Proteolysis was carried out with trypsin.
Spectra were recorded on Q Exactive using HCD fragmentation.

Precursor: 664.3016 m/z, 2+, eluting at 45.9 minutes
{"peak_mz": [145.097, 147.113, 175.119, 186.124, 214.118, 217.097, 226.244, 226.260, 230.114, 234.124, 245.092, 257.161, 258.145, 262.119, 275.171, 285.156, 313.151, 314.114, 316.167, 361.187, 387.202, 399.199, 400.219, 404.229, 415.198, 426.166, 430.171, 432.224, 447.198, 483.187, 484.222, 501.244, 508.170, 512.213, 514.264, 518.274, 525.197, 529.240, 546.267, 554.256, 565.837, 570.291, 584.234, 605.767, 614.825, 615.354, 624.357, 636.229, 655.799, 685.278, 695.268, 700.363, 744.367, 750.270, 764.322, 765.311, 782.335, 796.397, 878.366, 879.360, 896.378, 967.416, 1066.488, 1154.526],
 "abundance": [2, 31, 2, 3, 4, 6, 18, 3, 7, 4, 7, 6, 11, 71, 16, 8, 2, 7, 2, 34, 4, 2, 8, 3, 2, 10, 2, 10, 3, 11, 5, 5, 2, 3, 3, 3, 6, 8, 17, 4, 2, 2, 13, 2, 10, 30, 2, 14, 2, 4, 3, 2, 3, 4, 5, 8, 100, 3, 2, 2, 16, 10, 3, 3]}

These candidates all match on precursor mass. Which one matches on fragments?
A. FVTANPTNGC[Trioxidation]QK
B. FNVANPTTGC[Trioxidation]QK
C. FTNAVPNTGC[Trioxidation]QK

B - FNVANPTTGC[Trioxidation]QK.

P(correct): 0.90
Assigned peaks:
147.113  y1
186.124  internal NV-CO
214.118  internal NV
234.124  a2
245.092  b2-NH3
257.161  y2-H2O
258.145  y2-NH3
262.119  b2
275.171  y2
285.156  internal NVA
313.151  internal NPT
361.187  b3
399.199  internal NVAN
404.229  a4
415.198  b4-NH3
426.166  y3
432.224  b4
483.187  y4
508.170  internal PTTGC[Trioxidation]
518.274  a5
529.240  b5-NH3
546.267  b5
584.234  y5
636.229  internal PTTGC[Trioxidation]Q
685.278  y6
744.367  b7
764.322  y7-H2O
765.311  y7-NH3
782.335  y7
878.366  y8-H2O
896.378  y8
967.416  y9
1066.488  y10